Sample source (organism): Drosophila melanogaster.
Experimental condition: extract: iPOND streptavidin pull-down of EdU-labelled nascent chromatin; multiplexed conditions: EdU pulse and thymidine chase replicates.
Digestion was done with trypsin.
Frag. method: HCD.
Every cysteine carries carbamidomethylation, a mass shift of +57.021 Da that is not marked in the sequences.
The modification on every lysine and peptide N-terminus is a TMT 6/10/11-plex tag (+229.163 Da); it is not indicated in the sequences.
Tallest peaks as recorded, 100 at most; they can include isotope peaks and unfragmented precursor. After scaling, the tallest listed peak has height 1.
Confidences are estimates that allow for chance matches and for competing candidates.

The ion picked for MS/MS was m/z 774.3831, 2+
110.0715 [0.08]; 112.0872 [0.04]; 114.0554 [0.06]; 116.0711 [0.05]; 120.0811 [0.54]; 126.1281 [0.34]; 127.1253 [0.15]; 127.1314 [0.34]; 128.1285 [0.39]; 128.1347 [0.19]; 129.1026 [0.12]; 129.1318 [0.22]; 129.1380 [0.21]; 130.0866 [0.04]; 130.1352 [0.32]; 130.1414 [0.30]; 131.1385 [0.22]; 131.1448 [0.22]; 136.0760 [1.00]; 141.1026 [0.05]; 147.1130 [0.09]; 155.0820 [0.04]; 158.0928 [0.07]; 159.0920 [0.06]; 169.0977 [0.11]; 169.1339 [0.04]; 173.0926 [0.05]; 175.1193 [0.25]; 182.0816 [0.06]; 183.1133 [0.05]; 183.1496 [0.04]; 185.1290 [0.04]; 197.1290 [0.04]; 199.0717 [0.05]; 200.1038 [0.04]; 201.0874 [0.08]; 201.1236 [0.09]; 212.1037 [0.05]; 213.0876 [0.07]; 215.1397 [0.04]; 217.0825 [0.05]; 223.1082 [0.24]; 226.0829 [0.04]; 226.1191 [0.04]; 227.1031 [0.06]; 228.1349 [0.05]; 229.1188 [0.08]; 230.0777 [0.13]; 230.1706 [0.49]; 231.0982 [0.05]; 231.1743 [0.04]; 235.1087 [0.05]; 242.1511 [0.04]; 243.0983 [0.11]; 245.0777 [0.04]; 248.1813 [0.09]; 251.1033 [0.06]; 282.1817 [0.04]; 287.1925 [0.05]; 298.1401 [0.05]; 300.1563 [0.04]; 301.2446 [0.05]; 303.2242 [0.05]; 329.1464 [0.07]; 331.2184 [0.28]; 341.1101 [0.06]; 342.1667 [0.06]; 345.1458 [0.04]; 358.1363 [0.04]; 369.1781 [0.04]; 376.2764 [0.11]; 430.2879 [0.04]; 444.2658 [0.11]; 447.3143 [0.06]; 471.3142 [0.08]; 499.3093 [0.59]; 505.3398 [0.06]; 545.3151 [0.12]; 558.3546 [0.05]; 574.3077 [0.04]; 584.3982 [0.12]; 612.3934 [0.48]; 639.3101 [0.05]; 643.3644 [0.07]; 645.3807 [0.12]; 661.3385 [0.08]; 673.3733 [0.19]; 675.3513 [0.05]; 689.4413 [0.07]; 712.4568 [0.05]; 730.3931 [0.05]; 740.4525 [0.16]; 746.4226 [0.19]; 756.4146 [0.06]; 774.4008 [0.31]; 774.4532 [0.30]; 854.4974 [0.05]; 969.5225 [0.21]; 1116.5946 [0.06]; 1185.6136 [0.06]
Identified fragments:
ion	m/z
y1 +Y	182.08
y2 +Y	345.15
b1 +T	331.22
b3 +PA	499.31
b4 +I	612.39
b5 +Q	740.45
b6 +N	854.50
b7 +D	969.52
b8 +F	1116.59
b9-H2O	1185.61
a1	303.22
a3	471.31
a4	584.40
a5	712.46
PAI internal	282.18
QND internal	358.14
PAIQND internal	639.31
imm(F)	120.08
imm(Y)	136.08
whole tag	230.17
reporter	126.13
reporter	127.13
reporter	127.13
reporter	128.13
reporter	128.13
reporter	129.13
reporter	129.14
reporter	130.14
reporter	130.14
reporter	131.14
reporter	131.14
whole tag iso1	231.17
Best hit: TPAIQNDFSYY - firm, 99%
Modifications: only the fixed ones | Intensity explained: 58% | Bond coverage: 9 of 10 | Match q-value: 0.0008 | Protein's organism: Drosophila melanogaster | Precursor neutral mass: 1546.752 Da | Peptide ends: one end was not made by the enzyme